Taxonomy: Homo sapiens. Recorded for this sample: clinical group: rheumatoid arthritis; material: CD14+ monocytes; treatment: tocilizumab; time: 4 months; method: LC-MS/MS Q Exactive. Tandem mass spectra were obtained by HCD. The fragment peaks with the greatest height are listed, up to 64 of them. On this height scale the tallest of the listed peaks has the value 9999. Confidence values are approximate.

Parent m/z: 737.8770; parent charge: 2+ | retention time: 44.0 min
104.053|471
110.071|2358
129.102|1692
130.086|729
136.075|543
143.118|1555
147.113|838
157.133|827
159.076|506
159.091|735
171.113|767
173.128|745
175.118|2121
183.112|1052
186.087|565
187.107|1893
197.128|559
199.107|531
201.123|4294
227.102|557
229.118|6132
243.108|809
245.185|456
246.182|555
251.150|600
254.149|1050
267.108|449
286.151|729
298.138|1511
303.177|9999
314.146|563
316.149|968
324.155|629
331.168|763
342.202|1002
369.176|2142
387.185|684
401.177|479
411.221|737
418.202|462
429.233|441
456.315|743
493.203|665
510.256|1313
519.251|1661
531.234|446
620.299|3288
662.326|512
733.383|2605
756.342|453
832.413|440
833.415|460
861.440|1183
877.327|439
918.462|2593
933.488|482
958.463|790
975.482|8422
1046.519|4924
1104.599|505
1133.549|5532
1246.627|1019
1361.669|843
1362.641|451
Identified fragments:
159.076 → int SA
175.118 → y1
186.087 → int GQ
201.123 → a2
229.118 → b2
243.108 → int GGQ
286.151 → y2-NH3
298.138 → int DLS-H2O
303.177 → y2
314.146 → int AGGQ
316.149 → int DLS
342.202 → b3
387.185 → int DLSA
401.177 → y3-NH3
411.221 → b4-H2O
418.202 → y3
429.233 → b4
519.251 → y4
620.299 → y5
733.383 → y6
861.440 → y7
918.462 → y8
958.463 → y9-NH3
975.482 → y9
1046.519 → y10
1133.549 → y11
1246.627 → y12
1361.669 → y13
Peptide: IDLSAGGQLTTDQR
How sure: high, 99%
Other candidates: none
Modified residues: none; Matched intensity: 69%; Bond coverage: 13 of 13; Protein's organism: Homo sapiens; Measured neutral mass: 1473.739 Da